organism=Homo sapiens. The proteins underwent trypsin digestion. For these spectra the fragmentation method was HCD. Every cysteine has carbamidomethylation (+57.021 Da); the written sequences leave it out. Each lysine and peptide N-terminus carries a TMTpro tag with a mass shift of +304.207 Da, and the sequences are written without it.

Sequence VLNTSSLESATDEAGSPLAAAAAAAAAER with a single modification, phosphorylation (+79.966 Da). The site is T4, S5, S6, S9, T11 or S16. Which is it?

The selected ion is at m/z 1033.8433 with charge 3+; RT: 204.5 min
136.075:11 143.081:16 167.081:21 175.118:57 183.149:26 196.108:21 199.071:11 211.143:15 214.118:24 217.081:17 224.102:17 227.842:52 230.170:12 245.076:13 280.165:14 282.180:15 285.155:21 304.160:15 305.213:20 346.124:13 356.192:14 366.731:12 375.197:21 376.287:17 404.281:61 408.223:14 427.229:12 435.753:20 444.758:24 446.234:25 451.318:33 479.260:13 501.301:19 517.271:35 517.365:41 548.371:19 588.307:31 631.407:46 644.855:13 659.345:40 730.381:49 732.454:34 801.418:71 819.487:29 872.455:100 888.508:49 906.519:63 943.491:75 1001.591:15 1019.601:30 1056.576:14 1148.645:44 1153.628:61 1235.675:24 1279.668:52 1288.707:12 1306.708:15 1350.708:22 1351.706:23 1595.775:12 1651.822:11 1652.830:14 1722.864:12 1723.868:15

So it is S16: VLNTSSLESATDEAGS(+79.97)PLAAAAAAAAAER. The modification must be on S16, not on T11, to fit b13+ at 1651.822 and b14+ at 1722.864. Take b9+ at 1235.675, b10+ at 1306.708 and b14+ at 1722.864: this evidence fits S16 and not S9. S16 fits b6+ at 906.519, b7+ at 1019.601 and b8+ at 1148.645; the alternative, S6, fails to.

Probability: 0.99
Explained peaks: {"143.081": "int AA", "175.118": "y1+", "183.149": "int PL-CO", "199.071": "int ES-H2O", "211.143": "int PL", "214.118": "int AAA", "217.081": "int ES", "245.076": "int DE", "282.180": "int PLA", "285.155": "int AAAA", "304.160": "y2+", "305.213": "intact tag", "346.124": "int TDE", "375.197": "y3+", "376.287": "a1+", "404.281": "b1+", "446.234": "y4+", "517.271": "y5+", "517.365": "b2+", "588.307": "y6+", "631.407": "b3+", "659.345": "y7+", "730.381": "y8+", "732.454": "b4+", "801.418": "y9+", "819.487": "b5+", "872.455": "y10+", "888.508": "b6-H2O+", "906.519": "b6+", "943.491": "y11+", "1001.591": "b7-H2O+", "1019.601": "b7+", "1056.576": "y12+", "1148.645": "b8+", "1153.628": "y13+", "1235.675": "b9+", "1279.668": "y15-H3PO4+", "1288.707": "b10-H2O+", "1306.708": "b10+", "1350.708": "y16-H3PO4+", "1351.706": "y16-H3PO4+ iso1", "1651.822": "b13+", "1652.830": "b13+ iso1", "1722.864": "b14+", "1723.868": "b14+ iso1"}